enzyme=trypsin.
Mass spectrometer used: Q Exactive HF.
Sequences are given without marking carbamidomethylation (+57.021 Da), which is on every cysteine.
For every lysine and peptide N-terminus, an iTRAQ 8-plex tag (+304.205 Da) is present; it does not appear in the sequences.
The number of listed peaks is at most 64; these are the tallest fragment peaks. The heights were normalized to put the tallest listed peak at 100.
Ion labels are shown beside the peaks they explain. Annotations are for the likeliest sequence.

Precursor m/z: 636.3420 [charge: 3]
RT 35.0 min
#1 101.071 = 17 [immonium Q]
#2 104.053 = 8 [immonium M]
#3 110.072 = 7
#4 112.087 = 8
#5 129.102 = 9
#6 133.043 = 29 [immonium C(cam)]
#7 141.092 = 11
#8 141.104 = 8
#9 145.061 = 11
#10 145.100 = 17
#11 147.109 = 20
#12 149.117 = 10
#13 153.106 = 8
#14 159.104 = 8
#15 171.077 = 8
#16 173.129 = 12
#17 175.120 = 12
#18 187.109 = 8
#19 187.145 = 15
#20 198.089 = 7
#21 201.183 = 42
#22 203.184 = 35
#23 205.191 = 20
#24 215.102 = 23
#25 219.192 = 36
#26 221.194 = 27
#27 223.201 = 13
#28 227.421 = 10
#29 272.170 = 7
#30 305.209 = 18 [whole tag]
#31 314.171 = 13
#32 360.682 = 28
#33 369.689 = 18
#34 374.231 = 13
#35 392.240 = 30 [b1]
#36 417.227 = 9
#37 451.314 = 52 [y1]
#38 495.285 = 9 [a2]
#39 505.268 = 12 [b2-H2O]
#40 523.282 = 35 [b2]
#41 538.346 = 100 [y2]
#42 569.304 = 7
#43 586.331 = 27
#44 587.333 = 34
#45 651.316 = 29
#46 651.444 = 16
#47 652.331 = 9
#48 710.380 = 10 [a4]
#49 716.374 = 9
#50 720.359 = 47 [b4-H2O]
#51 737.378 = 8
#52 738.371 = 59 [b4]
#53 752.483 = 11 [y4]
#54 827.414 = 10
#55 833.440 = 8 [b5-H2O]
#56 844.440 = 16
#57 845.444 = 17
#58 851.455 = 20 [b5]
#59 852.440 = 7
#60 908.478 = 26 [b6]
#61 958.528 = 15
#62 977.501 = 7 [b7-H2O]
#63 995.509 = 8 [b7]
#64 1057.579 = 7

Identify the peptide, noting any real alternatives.
- SMQSLGSCTISK - 0.99

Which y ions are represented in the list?
y1, y2 and y4.

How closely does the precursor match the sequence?
Error in ppm: -3.8 (calculated m/z 636.3444).

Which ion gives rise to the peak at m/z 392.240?
For m/z 392.240, the assignment is b1: the first residue (S), charge 1+.

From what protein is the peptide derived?
Dedicator of cytokinesis protein 1 (A0A8C2SHS3), residues 669 to 680; the same sequence is also encoded elsewhere (other genes: 10).